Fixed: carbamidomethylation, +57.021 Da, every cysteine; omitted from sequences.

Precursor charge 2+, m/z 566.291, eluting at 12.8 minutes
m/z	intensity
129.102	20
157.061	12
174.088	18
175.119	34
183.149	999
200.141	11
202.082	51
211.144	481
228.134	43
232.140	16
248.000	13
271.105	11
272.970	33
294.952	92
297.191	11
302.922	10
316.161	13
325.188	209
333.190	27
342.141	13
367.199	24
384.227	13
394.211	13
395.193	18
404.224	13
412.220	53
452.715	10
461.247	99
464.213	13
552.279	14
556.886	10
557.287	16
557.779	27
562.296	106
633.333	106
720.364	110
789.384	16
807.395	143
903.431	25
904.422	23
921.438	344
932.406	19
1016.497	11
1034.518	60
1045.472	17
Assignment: PLNSSATGATGR
Estimated confidence: 99%
Mods: none
Chemical formula: C45H78N16O18
Monoisotopic mass: 1130.5680 Da
Explained intensity: 91%
Cleavages seen: 11 of 11
Observed mass: 1130.567 Da
Fragment assignments:
175.119	y1
232.140	y2
333.190	y3
404.224	y4
461.247	y5
562.296	y6
633.333	y7
720.364	y8
807.395	y9
921.438	y10
1034.518	y11
211.144	b2
325.188	b3
412.220	b4
316.161	y3-17
789.384	y9-18
903.431	y10-18
452.715	y10-17^2
394.211	b4-18
395.193	b4-17
552.279	b6-18
183.149	a2
297.191	a3
384.227	a4
557.287	parent-18^2
557.779	parent-17^2
174.088	int NS-28
200.141	int LN-28
202.082	int NS
228.134	int LN

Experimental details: The biological source of the sample is Xenopus laevis. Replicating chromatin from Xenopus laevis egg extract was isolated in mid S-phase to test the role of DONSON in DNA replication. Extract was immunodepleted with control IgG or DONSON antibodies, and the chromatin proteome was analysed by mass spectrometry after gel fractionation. Experimental condition: material: egg extract replicating chromatin; fraction: band 09. The sample was digested using trypsin. Which instrument? Orbitrap Fusion Lumos.